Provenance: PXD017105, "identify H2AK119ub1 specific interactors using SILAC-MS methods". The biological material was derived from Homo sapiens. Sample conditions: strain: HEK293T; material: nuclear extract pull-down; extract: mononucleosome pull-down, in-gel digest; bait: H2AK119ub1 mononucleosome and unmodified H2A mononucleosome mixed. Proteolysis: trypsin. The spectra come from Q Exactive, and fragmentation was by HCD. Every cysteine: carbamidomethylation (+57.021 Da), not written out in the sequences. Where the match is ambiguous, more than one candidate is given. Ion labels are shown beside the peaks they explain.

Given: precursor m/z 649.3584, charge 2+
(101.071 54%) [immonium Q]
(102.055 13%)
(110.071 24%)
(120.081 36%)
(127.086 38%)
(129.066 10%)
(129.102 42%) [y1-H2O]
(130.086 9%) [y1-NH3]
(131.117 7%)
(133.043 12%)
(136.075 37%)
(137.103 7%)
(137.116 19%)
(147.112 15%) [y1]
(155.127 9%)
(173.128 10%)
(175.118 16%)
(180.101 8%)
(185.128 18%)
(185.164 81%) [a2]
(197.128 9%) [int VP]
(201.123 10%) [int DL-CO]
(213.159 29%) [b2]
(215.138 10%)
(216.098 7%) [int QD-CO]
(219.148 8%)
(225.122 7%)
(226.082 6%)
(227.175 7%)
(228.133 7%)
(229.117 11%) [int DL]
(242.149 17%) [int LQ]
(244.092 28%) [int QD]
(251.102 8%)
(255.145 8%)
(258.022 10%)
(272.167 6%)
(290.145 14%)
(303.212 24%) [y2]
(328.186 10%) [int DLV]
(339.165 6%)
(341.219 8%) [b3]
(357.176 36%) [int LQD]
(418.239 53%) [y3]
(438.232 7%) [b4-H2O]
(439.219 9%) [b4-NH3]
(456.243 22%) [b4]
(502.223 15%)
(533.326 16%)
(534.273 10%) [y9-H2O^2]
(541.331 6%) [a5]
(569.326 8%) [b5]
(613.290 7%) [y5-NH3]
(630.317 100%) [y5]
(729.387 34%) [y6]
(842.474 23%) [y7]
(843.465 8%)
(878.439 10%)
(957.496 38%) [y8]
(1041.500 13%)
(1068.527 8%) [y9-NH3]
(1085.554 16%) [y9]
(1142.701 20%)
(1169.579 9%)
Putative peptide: VLQDLVPDDRK - 0.99
PTMs: none
Calculated monoisotopic mass: 1296.7038 Da
Matched intensity: 62%
Bonds covered: 8 of 10
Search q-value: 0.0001
Species: Homo sapiens
Stretches of unproven order: V1-L2, P7-D8